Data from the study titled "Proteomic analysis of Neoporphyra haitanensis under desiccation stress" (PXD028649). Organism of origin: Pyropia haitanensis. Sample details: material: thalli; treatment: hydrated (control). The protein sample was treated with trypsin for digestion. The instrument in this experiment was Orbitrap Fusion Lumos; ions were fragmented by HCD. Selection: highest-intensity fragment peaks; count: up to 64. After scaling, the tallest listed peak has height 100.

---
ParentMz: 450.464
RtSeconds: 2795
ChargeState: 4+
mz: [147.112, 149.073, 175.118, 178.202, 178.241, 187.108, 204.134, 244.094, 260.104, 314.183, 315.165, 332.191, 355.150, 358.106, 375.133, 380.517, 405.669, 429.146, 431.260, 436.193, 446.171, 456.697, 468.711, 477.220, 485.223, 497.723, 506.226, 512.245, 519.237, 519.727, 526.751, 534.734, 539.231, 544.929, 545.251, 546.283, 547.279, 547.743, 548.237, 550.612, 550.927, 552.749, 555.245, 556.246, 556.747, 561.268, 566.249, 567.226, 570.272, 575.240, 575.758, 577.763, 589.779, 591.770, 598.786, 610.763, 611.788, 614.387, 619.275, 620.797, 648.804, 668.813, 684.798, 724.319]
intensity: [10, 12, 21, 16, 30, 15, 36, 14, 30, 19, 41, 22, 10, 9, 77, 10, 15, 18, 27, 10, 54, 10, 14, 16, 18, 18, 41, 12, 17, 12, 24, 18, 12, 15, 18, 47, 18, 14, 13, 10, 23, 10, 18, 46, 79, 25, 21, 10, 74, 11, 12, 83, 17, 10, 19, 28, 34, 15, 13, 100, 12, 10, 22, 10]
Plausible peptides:
- MQDAITSVINAADVQGK with a calcium ion in place of two protons (+37.947 Da); the site is not settled | highly likely, 90%
Observed mass: 1797.827 Da
Fragment ions: 620.797 -> y_12++ | 375.133 -> b_3 | 570.272 -> y_11++ | 446.171 -> b_4 | 315.165 -> y_3-NH3 | 204.134 -> y_2 | 611.788 -> y_12-H2O++ | 260.104 -> b_2 | 431.260 -> y_4 | 561.268 -> y_11-H2O++ | 526.751 -> y_10++ | 332.191 -> y_3 | 314.183 -> y_3-H2O | 429.146 -> b_4-NH3 | 477.220 -> y_9++ | 187.108 -> y_2-NH3 | 468.711 -> y_9-NH3++ | 244.094 -> QD internal | 147.112 -> y_1 | 668.813 -> y_13-NH3++ | 355.150 -> y_7-NH3++ | 358.106 -> b_3-NH3